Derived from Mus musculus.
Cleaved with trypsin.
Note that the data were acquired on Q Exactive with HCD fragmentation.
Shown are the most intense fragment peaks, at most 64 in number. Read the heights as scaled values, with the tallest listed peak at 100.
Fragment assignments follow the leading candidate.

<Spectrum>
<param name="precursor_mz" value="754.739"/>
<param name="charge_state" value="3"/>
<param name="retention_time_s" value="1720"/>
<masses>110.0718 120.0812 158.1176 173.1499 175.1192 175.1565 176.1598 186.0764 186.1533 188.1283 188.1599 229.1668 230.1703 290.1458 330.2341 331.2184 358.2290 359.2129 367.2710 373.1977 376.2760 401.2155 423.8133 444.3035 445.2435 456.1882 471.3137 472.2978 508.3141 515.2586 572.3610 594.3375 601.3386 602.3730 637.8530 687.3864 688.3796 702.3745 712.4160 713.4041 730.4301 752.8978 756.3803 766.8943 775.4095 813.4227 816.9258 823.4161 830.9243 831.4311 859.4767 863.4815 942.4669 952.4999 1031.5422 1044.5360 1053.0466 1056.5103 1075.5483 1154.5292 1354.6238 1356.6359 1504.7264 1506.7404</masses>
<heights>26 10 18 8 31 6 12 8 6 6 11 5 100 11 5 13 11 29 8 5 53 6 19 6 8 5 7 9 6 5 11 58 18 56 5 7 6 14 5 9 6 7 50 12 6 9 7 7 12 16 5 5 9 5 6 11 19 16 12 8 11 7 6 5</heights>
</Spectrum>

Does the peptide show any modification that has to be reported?
Yes. Modification entry: a TMT 6/10/11-plex tag on the N-terminus, a TMT 6/10/11-plex tag on K5 and a TMT 6/10/11-plex tag on K14.

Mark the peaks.
intact tag = 230.1703 | b7^2 = 594.3375 | y3 = 602.3730 | y1 = 376.2760 | b1 = 359.2129 | b3 = 601.3386 | b11^2+i = 831.4311 | b9^2 = 702.3745 | a1 = 331.2184 | b11^2 = 830.9243 | y7 = 1075.5483 | b10^2 = 766.8943 | b2 = 472.2978 | y4-NH3 = 713.4041 | a2 = 444.3035 | b5^2 = 508.3141 | y4 = 730.4301 | b8^2 = 637.8530 | y13^2 = 952.4999 | y5 = 859.4767 | y4-H2O = 712.4160

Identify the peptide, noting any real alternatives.
[+229.1629]-ELEGK[+229.1629]GDSEEQPEK[+229.1629]
Match probability: 0.99
Lower-ranked matches: -

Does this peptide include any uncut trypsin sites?
Missed after K5; count 1.

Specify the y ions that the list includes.
y1, y3, y4, y5, y7 and y13.